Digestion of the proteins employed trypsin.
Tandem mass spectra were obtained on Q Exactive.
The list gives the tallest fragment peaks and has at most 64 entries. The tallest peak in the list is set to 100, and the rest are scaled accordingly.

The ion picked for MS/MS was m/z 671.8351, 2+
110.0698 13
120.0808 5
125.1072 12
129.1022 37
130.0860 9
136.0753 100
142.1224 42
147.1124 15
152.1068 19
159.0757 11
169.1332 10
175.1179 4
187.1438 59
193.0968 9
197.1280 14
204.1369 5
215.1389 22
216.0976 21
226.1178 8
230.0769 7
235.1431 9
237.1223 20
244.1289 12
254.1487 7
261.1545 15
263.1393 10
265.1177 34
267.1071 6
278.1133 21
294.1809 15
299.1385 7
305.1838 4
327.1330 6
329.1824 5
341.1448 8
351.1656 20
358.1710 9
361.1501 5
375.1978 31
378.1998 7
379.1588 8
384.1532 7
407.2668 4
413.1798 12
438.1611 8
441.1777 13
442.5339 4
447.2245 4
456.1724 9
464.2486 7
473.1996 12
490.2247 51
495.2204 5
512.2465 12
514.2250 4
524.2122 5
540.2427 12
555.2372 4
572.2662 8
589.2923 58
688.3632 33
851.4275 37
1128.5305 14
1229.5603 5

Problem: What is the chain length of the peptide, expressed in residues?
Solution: It contains 12 residues.

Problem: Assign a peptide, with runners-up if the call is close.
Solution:
* LTGGYYVVDNNK	0.99

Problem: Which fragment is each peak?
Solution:
| m/z | ion |
|---|---|
| 147.1124 | y1 |
| 261.1545 | y2 |
| 375.1978 | y3 |
| 490.2247 | y4 |
| 589.2923 | y5 |
| 688.3632 | y6 |
| 851.4275 | y7 |
| 1128.5305 | y10 |
| 215.1389 | b2 |
| 329.1824 | b4 |
| 129.1022 | y1-H2O |
| 130.0860 | y1-NH3 |
| 244.1289 | y2-NH3 |
| 358.1710 | y3-NH3 |
| 473.1996 | y4-NH3 |
| 572.2662 | y5-NH3 |
| 197.1280 | b2-H2O |
| 254.1487 | b3-H2O |
| 187.1438 | a2 |
| 159.0757 | internal-TG |
| 216.0976 | internal-TGG |
| 230.0769 | internal-DN |
| 235.1431 | internal-YV-CO |
| 263.1393 | internal-YV |
| 278.1133 | internal-GGY |
| 299.1385 | internal-YY-CO |
| 327.1330 | internal-YY |
| 379.1588 | internal-TGGY |
| 384.1532 | internal-GYY |
| 441.1777 | internal-GGYY |
| 136.0753 | imm. Y |

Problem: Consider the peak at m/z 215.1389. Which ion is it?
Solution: For m/z 215.1389, the assignment is b2: the first 2 residues (LT), charge 1+.